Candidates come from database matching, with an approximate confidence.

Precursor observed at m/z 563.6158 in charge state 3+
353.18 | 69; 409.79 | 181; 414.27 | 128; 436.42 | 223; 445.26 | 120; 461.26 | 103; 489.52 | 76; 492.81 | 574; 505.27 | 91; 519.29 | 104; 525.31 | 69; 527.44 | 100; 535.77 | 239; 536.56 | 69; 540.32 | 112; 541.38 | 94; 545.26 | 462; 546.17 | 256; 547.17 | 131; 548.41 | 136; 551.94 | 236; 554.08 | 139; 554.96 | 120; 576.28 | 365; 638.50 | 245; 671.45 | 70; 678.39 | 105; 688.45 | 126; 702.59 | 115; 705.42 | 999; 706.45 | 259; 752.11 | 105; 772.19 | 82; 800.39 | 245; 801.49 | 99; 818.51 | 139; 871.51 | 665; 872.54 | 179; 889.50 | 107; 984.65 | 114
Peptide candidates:
  ADVQGSLEAIEDSLNK: 99%
Modified residues: none; Precursor mass error: -0.5 ppm; Backbone bonds with an ion: 10 of 15; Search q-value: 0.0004; Neutral mass: 1687.826 Da; Order taken from the database: A1-D2, G5-L7, S13-N15
Fragment matches: y6 = 705.42, b9 = 871.51, b10++ = 492.81, y5 = 576.28, y6 iso1 = 706.45, y12++ = 638.50, b9++ or y8-H2O++ = 436.42, y7++ = 409.79, b9 iso1 = 872.54, y7 = 818.51, b11-H2O++ = 548.41, b4 = 414.27, y8++ = 445.26, y13++ = 702.59, b10 = 984.65, b6-H2O = 540.32, y8 = 889.50, y14++ = 752.11, y4 = 461.26, b15++ = 772.19, b7 = 671.45, y6++ = 353.18

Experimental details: Recorded for this sample: run type: fraction series; organism: Methanosaeta and Candidatus Velamenicoccus archaeovorus (enrichment culture); material: cells; medium: methanogenic medium with limonene as carbon source; fraction: gel slice 01. The proteins had been digested by trypsin. The instrument was LTQ Orbitrap Velos, and the fragmentation method was CID. MS2 resolution: low (0.5 m/z tolerance).